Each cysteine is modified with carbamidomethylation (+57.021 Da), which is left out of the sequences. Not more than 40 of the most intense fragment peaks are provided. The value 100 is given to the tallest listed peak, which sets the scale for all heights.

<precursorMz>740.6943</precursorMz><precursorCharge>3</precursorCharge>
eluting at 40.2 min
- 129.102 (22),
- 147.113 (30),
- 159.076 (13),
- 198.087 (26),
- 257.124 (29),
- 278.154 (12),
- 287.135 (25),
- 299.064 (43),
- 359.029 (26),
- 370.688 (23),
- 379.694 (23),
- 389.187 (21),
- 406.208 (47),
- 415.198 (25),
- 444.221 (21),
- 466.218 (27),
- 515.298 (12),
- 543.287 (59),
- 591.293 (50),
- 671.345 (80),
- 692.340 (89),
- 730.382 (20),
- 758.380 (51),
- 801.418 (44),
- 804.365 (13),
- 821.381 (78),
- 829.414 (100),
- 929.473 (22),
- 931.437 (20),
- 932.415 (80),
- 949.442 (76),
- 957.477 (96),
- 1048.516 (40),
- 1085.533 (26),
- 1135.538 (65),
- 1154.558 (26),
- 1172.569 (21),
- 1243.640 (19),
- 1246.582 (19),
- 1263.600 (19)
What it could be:
* ARDTVQSAQQSVQETGQQMK | confident
Modified residues: none
Molecular formula: C88H150N30O35S
Monoisotopic mass: 2219.0601 Da
Error: +0.5 ppm
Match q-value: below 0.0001
Protein: Stress-induced protein KIN2-like (LOC101258533, A0A3Q7FJT9)
Measured neutral mass: 2219.061 Da
Residues the ladder does not order: A1-T4, G16-Q17
Fragment ions:
129.102  y1-H2O
147.113  y1
159.076  SA internal
257.124  QQ internal
278.154  y2
287.135  QSA internal
370.688  b7-H2O++
379.694  b7++
389.187  y3-NH3
406.208  y3
444.221  b4
466.218  y8-H2O++
543.287  b5
591.293  y5
671.345  b6
692.340  y6
730.382  a7
758.380  b7
801.418  a8
804.365  y7-NH3
821.381  y7
829.414  b8
931.437  y8-H2O
932.415  y8-NH3
949.442  y8
957.477  b9
1048.516  y9
1085.533  b10
1135.538  y10
1154.558  b11-H2O
1172.569  b11
1246.582  y11-NH3
1263.600  y11

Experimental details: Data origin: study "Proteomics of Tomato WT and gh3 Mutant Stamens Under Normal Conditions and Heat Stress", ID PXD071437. Sample origin: Solanum lycopersicum. The sample: strain: Micro-Tom; material: stamens from 10 mm floral buds. Protease: trypsin. Tandem mass spectra were obtained on Q Exactive.